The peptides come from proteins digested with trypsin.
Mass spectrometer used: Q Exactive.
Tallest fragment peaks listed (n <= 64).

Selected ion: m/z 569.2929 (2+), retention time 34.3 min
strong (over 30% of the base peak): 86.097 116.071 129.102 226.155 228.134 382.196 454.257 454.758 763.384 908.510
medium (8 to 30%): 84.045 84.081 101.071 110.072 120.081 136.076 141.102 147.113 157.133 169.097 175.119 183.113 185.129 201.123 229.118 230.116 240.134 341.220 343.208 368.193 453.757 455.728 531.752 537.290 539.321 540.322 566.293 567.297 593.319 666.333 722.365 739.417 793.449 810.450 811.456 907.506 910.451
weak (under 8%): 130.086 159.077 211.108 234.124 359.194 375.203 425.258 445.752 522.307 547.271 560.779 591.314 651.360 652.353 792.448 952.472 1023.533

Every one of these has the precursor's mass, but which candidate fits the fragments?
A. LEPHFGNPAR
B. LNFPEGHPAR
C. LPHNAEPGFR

B, LNFPEGHPAR. Matching b and y ions: 2 for A, 10 for B and 1 for C.

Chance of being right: 99%
Fragment assignments: 84.05 Imm-E-H2O; 86.10 Imm-L/I; 110.07 Imm-H; 120.08 Imm-F; 175.12 y1; 211.11 b2-NH3; 228.13 b2; 343.21 y3; 375.20 b3; 382.20 y7++; 455.73 y8++; 537.29 y5; 560.78 precursor-NH3++; 666.33 y6; 763.38 y7; 910.45 y8